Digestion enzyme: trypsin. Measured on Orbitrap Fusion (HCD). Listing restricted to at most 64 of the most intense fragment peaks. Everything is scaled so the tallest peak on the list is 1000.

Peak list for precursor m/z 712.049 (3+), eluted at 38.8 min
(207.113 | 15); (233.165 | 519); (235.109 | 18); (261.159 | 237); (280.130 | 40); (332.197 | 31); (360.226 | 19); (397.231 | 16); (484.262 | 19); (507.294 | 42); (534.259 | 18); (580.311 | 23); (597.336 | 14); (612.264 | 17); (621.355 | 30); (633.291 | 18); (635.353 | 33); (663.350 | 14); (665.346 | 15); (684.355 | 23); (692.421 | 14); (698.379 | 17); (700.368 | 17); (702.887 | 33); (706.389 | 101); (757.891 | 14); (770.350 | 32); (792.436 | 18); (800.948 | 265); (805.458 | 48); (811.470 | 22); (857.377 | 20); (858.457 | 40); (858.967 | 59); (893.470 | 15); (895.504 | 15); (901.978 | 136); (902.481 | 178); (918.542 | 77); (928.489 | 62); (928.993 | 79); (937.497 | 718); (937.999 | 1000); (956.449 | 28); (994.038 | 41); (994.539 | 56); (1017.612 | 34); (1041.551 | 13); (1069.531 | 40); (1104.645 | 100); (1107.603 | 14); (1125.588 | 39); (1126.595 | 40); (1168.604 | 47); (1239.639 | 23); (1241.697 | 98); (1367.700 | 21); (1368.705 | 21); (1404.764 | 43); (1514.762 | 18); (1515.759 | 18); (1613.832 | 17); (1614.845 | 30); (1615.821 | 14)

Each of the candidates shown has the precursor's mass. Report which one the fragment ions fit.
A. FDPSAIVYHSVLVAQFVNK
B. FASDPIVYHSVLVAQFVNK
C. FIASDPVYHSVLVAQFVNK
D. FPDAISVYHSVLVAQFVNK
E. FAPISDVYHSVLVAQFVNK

The answer is C. The b and y ions that match come to 16 for A, 16 for B, 21 for C, 16 for D and 16 for E.

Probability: 99%
Fragment matches: {"a2": 233.165, "b2": 261.159, "b3": 332.197, "y3": 360.226, "y4": 507.294, "b5": 534.259, "y11^2": 621.355, "y5": 635.353, "b12^2": 665.346, "y12^2": 702.887, "y6": 706.389, "y14-NH3^2": 792.436, "y14^2": 800.948, "y7": 805.458, "y15^2": 858.457, "y16-NH3^2": 893.470, "y16^2": 901.978, "y16^2 13C": 902.481, "y8": 918.542, "b17-H2O^2": 928.489, "b17-NH3^2": 928.993, "b17^2": 937.497, "b17^2 13C": 937.999, "y18^2": 994.038, "y18^2 13C": 994.539, "y9": 1017.612, "y10": 1104.645, "y11": 1241.697, "y12": 1404.764}